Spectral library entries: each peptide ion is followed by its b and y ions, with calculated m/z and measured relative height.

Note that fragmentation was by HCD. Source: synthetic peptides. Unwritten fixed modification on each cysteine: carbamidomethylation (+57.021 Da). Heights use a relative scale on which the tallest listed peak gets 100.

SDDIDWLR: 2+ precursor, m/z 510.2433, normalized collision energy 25
- mass_to_charge:175.119 | ab:12 | assignment:y1+
- mass_to_charge:203.066 | ab:50 | assignment:b2+
- mass_to_charge:288.203 | ab:11 | assignment:y2+
- mass_to_charge:318.093 | ab:73 | assignment:b3+
- mass_to_charge:351.700 | ab:1 | assignment:y5++
- mass_to_charge:409.214 | ab:1 | assignment:y6++
- mass_to_charge:431.177 | ab:6 | assignment:b4+
- mass_to_charge:466.727 | ab:1 | assignment:y7++
- mass_to_charge:474.282 | ab:28 | assignment:y3+
- mass_to_charge:546.204 | ab:4 | assignment:b5+
- mass_to_charge:589.309 | ab:100 | assignment:y4+
- mass_to_charge:702.393 | ab:29 | assignment:y5+
- mass_to_charge:732.284 | ab:1 | assignment:b6+
- mass_to_charge:817.420 | ab:63 | assignment:y6+
- mass_to_charge:845.368 | ab:1 | assignment:b7+
- mass_to_charge:932.447 | ab:7 | assignment:y7+

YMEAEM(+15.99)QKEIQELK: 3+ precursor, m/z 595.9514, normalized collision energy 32
- mass_to_charge:147.113 | ab:23 | assignment:y1+
- mass_to_charge:260.197 | ab:33 | assignment:y2+
- mass_to_charge:295.111 | ab:22 | assignment:b2+
- mass_to_charge:389.239 | ab:9 | assignment:y3+
- mass_to_charge:424.154 | ab:4 | assignment:b3+
- mass_to_charge:444.263 | ab:1 | assignment:y7++
- mass_to_charge:517.298 | ab:12 | assignment:y4+
- mass_to_charge:581.810 | ab:16 | assignment:y9++
- mass_to_charge:630.382 | ab:13 | assignment:y5+
- mass_to_charge:646.332 | ab:18 | assignment:y10++
- mass_to_charge:681.850 | ab:45 | assignment:y11++
- mass_to_charge:746.372 | ab:100 | assignment:y12++
- mass_to_charge:759.425 | ab:19 | assignment:y6+
- mass_to_charge:811.892 | ab:53 | assignment:y13++
- mass_to_charge:887.520 | ab:16 | assignment:y7+
- mass_to_charge:1015.578 | ab:8 | assignment:y8+
- mass_to_charge:1162.614 | ab:4 | assignment:y9+

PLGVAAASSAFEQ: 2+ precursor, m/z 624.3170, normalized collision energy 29
- mass_to_charge:147.076 | ab:100 | assignment:y1+
- mass_to_charge:211.144 | ab:2 | assignment:b2+
- mass_to_charge:268.166 | ab:5 | assignment:b3+
- mass_to_charge:276.119 | ab:13 | assignment:y2+
- mass_to_charge:367.234 | ab:11 | assignment:b4+
- mass_to_charge:423.187 | ab:4 | assignment:y3+
- mass_to_charge:438.271 | ab:10 | assignment:b5+
- mass_to_charge:509.308 | ab:15 | assignment:b6+
- mass_to_charge:580.345 | ab:11 | assignment:b7+
- mass_to_charge:667.377 | ab:7 | assignment:b8+
- mass_to_charge:754.409 | ab:7 | assignment:b9+
- mass_to_charge:825.446 | ab:14 | assignment:b10+
- mass_to_charge:972.515 | ab:7 | assignment:b11+
- mass_to_charge:1101.557 | ab:8 | assignment:b12+

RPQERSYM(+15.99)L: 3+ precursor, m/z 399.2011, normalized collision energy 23
- mass_to_charge:132.102 | ab:8 | assignment:y1+
- mass_to_charge:191.614 | ab:1 | assignment:b3++
- mass_to_charge:254.161 | ab:3 | assignment:b2+
- mass_to_charge:279.137 | ab:1 | assignment:y2+
- mass_to_charge:334.185 | ab:1 | assignment:b5++
- mass_to_charge:377.701 | ab:5 | assignment:b6++
- mass_to_charge:459.233 | ab:100 | assignment:b7++
- mass_to_charge:511.262 | ab:1 | assignment:b4+
- mass_to_charge:532.751 | ab:75 | assignment:b8++

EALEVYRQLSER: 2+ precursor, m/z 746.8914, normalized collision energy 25
- mass_to_charge:175.119 | ab:97 | assignment:y1+
- mass_to_charge:201.087 | ab:18 | assignment:b2+
- mass_to_charge:304.162 | ab:7 | assignment:y2+
- mass_to_charge:314.171 | ab:12 | assignment:b3+
- mass_to_charge:391.194 | ab:12 | assignment:y3+
- mass_to_charge:394.722 | ab:1 | assignment:y6++
- mass_to_charge:443.214 | ab:17 | assignment:b4+
- mass_to_charge:476.254 | ab:3 | assignment:y7++
- mass_to_charge:504.278 | ab:8 | assignment:y4+
- mass_to_charge:525.788 | ab:57 | assignment:y8++
- mass_to_charge:542.282 | ab:8 | assignment:b5+
- mass_to_charge:590.309 | ab:3 | assignment:y9++
- mass_to_charge:632.336 | ab:16 | assignment:y5+
- mass_to_charge:646.852 | ab:5 | assignment:y10++
- mass_to_charge:682.370 | ab:100 | assignment:y11++
- mass_to_charge:861.446 | ab:9 | assignment:b7+
- mass_to_charge:989.505 | ab:5 | assignment:b8+
- mass_to_charge:1102.589 | ab:9 | assignment:b9+
- mass_to_charge:1189.621 | ab:5 | assignment:b10+
- mass_to_charge:1318.664 | ab:39 | assignment:b11+

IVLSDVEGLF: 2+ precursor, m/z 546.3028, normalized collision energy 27
- mass_to_charge:166.086 | ab:100 | assignment:y1+
- mass_to_charge:213.160 | ab:15 | assignment:b2+
- mass_to_charge:279.170 | ab:6 | assignment:y2+
- mass_to_charge:528.303 | ab:7 | assignment:b5+
- mass_to_charge:627.371 | ab:9 | assignment:b6+
- mass_to_charge:756.414 | ab:6 | assignment:b7+
- mass_to_charge:813.435 | ab:43 | assignment:b8+
- mass_to_charge:926.519 | ab:11 | assignment:b9+

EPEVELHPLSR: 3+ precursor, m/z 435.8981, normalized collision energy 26
- mass_to_charge:175.119 | ab:2 | assignment:y1+
- mass_to_charge:227.103 | ab:1 | assignment:b2+
- mass_to_charge:236.648 | ab:7 | assignment:y4++
- mass_to_charge:262.151 | ab:3 | assignment:y2+
- mass_to_charge:305.177 | ab:30 | assignment:y5++
- mass_to_charge:361.719 | ab:16 | assignment:y6++
- mass_to_charge:375.235 | ab:3 | assignment:y3+
- mass_to_charge:426.240 | ab:46 | assignment:y7++
- mass_to_charge:472.288 | ab:100 | assignment:y4+
- mass_to_charge:475.775 | ab:30 | assignment:y8++
- mass_to_charge:540.296 | ab:24 | assignment:y9++
- mass_to_charge:588.822 | ab:1 | assignment:y10++
- mass_to_charge:609.347 | ab:19 | assignment:y5+
- mass_to_charge:722.431 | ab:6 | assignment:y6+
- mass_to_charge:851.473 | ab:5 | assignment:y7+
- mass_to_charge:950.542 | ab:1 | assignment:y8+

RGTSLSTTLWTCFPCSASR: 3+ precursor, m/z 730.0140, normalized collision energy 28
- mass_to_charge:175.119 | ab:9 | assignment:y1+
- mass_to_charge:262.151 | ab:6 | assignment:y2+
- mass_to_charge:339.155 | ab:32 | assignment:y6++
- mass_to_charge:412.690 | ab:7 | assignment:y7++
- mass_to_charge:420.220 | ab:5 | assignment:y4+
- mass_to_charge:459.256 | ab:6 | assignment:b9++
- mass_to_charge:515.294 | ab:4 | assignment:b5+
- mass_to_charge:543.229 | ab:6 | assignment:y9++
- mass_to_charge:552.296 | ab:24 | assignment:b10++
- mass_to_charge:580.251 | ab:8 | assignment:y5+
- mass_to_charge:602.326 | ab:5 | assignment:b6+
- mass_to_charge:602.820 | ab:8 | assignment:b11++
- mass_to_charge:677.304 | ab:100 | assignment:y6+
- mass_to_charge:703.373 | ab:9 | assignment:b7+
- mass_to_charge:804.421 | ab:22 | assignment:b8+
- mass_to_charge:824.372 | ab:36 | assignment:y7+
- mass_to_charge:917.505 | ab:64 | assignment:b9+
- mass_to_charge:984.403 | ab:31 | assignment:y8+
- mass_to_charge:1085.450 | ab:37 | assignment:y9+
- mass_to_charge:1103.584 | ab:17 | assignment:b10+
- mass_to_charge:1204.632 | ab:6 | assignment:b11+
- mass_to_charge:1271.530 | ab:19 | assignment:y10+
- mass_to_charge:1511.731 | ab:5 | assignment:b13+

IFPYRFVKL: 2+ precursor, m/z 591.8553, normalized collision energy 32
- mass_to_charge:132.102 | ab:2 | assignment:y1+
- mass_to_charge:260.197 | ab:7 | assignment:y2+
- mass_to_charge:261.160 | ab:9 | assignment:b2+
- mass_to_charge:461.779 | ab:32 | assignment:y7++
- mass_to_charge:506.334 | ab:1 | assignment:y4+
- mass_to_charge:535.313 | ab:9 | assignment:y8++
- mass_to_charge:662.435 | ab:2 | assignment:y5+
- mass_to_charge:677.377 | ab:1 | assignment:b5+
- mass_to_charge:824.445 | ab:1 | assignment:b6+
- mass_to_charge:825.498 | ab:7 | assignment:y6+
- mass_to_charge:922.551 | ab:100 | assignment:y7+
- mass_to_charge:1051.609 | ab:1 | assignment:b8+
- mass_to_charge:1069.619 | ab:7 | assignment:y8+

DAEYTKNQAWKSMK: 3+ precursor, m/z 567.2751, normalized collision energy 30
- mass_to_charge:147.113 | ab:66 | assignment:y1+
- mass_to_charge:187.071 | ab:69 | assignment:b2+
- mass_to_charge:278.153 | ab:9 | assignment:y2+
- mass_to_charge:316.114 | ab:34 | assignment:b3+
- mass_to_charge:365.185 | ab:17 | assignment:y3+
- mass_to_charge:375.702 | ab:5 | assignment:y6++
- mass_to_charge:493.280 | ab:12 | assignment:y4+
- mass_to_charge:496.753 | ab:5 | assignment:y8++
- mass_to_charge:560.800 | ab:21 | assignment:y9++
- mass_to_charge:611.324 | ab:56 | assignment:y10++
- mass_to_charge:679.360 | ab:27 | assignment:y5+
- mass_to_charge:692.856 | ab:100 | assignment:y11++
- mass_to_charge:750.397 | ab:14 | assignment:y6+
- mass_to_charge:757.377 | ab:94 | assignment:y12++
- mass_to_charge:992.498 | ab:17 | assignment:y8+

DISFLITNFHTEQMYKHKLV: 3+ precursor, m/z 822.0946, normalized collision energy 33
- mass_to_charge:118.086 | ab:6 | assignment:y1+
- mass_to_charge:229.118 | ab:100 | assignment:b2+
- mass_to_charge:231.170 | ab:7 | assignment:y2+
- mass_to_charge:316.150 | ab:46 | assignment:b3+
- mass_to_charge:359.265 | ab:36 | assignment:y3+
- mass_to_charge:463.219 | ab:25 | assignment:b4+
- mass_to_charge:496.324 | ab:38 | assignment:y4+
- mass_to_charge:576.303 | ab:8 | assignment:b5+
- mass_to_charge:624.419 | ab:17 | assignment:y5+
- mass_to_charge:707.369 | ab:13 | assignment:y11++
- mass_to_charge:837.925 | ab:10 | assignment:y13++
- mass_to_charge:888.448 | ab:48 | assignment:y14++
- mass_to_charge:944.991 | ab:40 | assignment:y15++
- mass_to_charge:1001.533 | ab:40 | assignment:y16++
- mass_to_charge:1118.583 | ab:27 | assignment:y18++
- mass_to_charge:1413.731 | ab:11 | assignment:y11+

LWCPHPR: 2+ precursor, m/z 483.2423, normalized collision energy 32
- mass_to_charge:175.119 | ab:10 | assignment:y1+
- mass_to_charge:253.645 | ab:4 | assignment:y4++
- mass_to_charge:272.172 | ab:51 | assignment:y2+
- mass_to_charge:300.171 | ab:33 | assignment:b2+
- mass_to_charge:333.661 | ab:11 | assignment:y5++
- mass_to_charge:409.231 | ab:13 | assignment:y3+
- mass_to_charge:460.201 | ab:3 | assignment:b3+
- mass_to_charge:506.283 | ab:100 | assignment:y4+
- mass_to_charge:666.314 | ab:100 | assignment:y5+
- mass_to_charge:852.393 | ab:12 | assignment:y6+

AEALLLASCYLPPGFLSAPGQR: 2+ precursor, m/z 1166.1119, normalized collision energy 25
- mass_to_charge:175.119 | ab:1 | assignment:y1+
- mass_to_charge:201.087 | ab:1 | assignment:b2+
- mass_to_charge:272.124 | ab:2 | assignment:b3+
- mass_to_charge:385.208 | ab:5 | assignment:b4+
- mass_to_charge:457.252 | ab:17 | assignment:y4+
- mass_to_charge:498.292 | ab:8 | assignment:b5+
- mass_to_charge:528.289 | ab:3 | assignment:y5+
- mass_to_charge:563.804 | ab:1 | assignment:y11++
- mass_to_charge:611.376 | ab:7 | assignment:b6+
- mass_to_charge:615.321 | ab:6 | assignment:y6+
- mass_to_charge:682.413 | ab:8 | assignment:b7+
- mass_to_charge:728.405 | ab:3 | assignment:y7+
- mass_to_charge:769.445 | ab:4 | assignment:b8+
- mass_to_charge:875.473 | ab:1 | assignment:y8+
- mass_to_charge:917.469 | ab:1 | assignment:y17++
- mass_to_charge:929.476 | ab:2 | assignment:b9+
- mass_to_charge:932.495 | ab:1 | assignment:y9+
- mass_to_charge:1029.548 | ab:5 | assignment:y10+
- mass_to_charge:1030.553 | ab:1 | assignment:y19++
- mass_to_charge:1092.539 | ab:14 | assignment:b10+
- mass_to_charge:1126.600 | ab:100 | assignment:y11+
- mass_to_charge:1205.623 | ab:15 | assignment:b11+
- mass_to_charge:1239.684 | ab:9 | assignment:y12+
- mass_to_charge:1302.676 | ab:1 | assignment:b12+
- mass_to_charge:1402.748 | ab:6 | assignment:y13+
- mass_to_charge:1562.778 | ab:5 | assignment:y14+
- mass_to_charge:1649.810 | ab:7 | assignment:y15+
- mass_to_charge:1720.848 | ab:5 | assignment:y16+
- mass_to_charge:1833.932 | ab:2 | assignment:y17+
- mass_to_charge:1874.972 | ab:1 | assignment:b18+

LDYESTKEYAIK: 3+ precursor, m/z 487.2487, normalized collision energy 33
- mass_to_charge:147.113 | ab:90 | assignment:y1+
- mass_to_charge:229.118 | ab:21 | assignment:b2+
- mass_to_charge:260.197 | ab:32 | assignment:y2+
- mass_to_charge:312.174 | ab:9 | assignment:y5++
- mass_to_charge:470.261 | ab:40 | assignment:y8++
- mass_to_charge:494.297 | ab:13 | assignment:y4+
- mass_to_charge:534.782 | ab:22 | assignment:y9++
- mass_to_charge:616.314 | ab:59 | assignment:y10++
- mass_to_charge:623.340 | ab:30 | assignment:y5+
- mass_to_charge:673.827 | ab:100 | assignment:y11++
- mass_to_charge:852.483 | ab:15 | assignment:y7+
- mass_to_charge:939.515 | ab:39 | assignment:y8+
- mass_to_charge:1068.557 | ab:23 | assignment:y9+